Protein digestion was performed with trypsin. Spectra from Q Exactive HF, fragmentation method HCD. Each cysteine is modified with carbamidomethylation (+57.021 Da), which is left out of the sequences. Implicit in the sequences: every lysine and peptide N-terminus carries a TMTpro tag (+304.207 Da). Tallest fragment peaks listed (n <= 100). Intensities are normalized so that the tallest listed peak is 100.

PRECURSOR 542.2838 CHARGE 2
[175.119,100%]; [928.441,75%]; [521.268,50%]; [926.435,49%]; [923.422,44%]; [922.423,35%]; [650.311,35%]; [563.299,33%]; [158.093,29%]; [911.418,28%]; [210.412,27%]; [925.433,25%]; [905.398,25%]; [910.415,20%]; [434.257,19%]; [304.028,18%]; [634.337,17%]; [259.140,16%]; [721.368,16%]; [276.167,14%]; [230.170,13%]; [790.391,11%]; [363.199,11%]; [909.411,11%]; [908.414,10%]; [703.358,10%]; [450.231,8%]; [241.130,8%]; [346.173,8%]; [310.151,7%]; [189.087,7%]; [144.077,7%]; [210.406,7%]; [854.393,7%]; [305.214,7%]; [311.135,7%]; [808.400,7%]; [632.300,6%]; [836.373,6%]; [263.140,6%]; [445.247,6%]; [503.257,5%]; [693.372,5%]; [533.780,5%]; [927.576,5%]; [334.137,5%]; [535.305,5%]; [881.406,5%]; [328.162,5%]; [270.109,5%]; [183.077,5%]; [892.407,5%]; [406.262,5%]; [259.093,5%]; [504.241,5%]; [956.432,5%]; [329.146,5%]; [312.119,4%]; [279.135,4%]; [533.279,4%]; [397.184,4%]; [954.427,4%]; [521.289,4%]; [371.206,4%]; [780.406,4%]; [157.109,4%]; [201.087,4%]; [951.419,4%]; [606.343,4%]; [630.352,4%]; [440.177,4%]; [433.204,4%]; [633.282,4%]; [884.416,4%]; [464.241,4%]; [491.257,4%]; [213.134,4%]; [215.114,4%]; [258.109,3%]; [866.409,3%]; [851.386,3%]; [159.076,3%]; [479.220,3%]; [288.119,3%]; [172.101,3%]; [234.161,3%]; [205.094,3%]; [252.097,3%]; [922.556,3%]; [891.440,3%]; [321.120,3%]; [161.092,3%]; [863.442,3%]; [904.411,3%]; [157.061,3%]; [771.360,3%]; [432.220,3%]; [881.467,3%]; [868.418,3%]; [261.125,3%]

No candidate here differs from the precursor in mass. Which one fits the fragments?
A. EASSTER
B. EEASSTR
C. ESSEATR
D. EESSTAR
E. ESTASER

B: EEASSTR. Match counts for b and y ions: 4 for A, 11 for B, 6 for C, 5 for D and 6 for E.

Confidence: very strong
Peak annotations: y1-H2O = 157.109 | y1-NH3 = 158.093 | AS internal = 159.076 | ST-CO internal = 161.092 | y1 = 175.119 | EA-H2O internal = 183.077 | ST internal = 189.087 | EA internal = 201.087 | y2-NH3 = 259.140 | EAS-H2O internal = 270.109 | y2 = 276.167 | EAS internal = 288.119 | cleaved tag = 305.214 | y3-NH3 = 346.173 | y3 = 363.199 | a1 = 406.262 | y4-H2O = 432.220 | y4-NH3 = 433.204 | b1 = 434.257 | y4 = 450.231 | y5-H2O = 503.257 | y5-NH3 = 504.241 | y5 = 521.268 | precursor-H2O^2+ = 533.279 | precursor-H2O^2+ iso1 = 533.780 | a2 = 535.305 | b2 = 563.299 | a3 = 606.343 | y6-H2O = 632.300 | y6-NH3 = 633.282 | b3 = 634.337 | y6 = 650.311 | a4 = 693.372 | b4-H2O = 703.358 | b4 = 721.368 | a5 = 780.406 | b5-H2O = 790.391 | b5 = 808.400 | b6-H2O = 891.440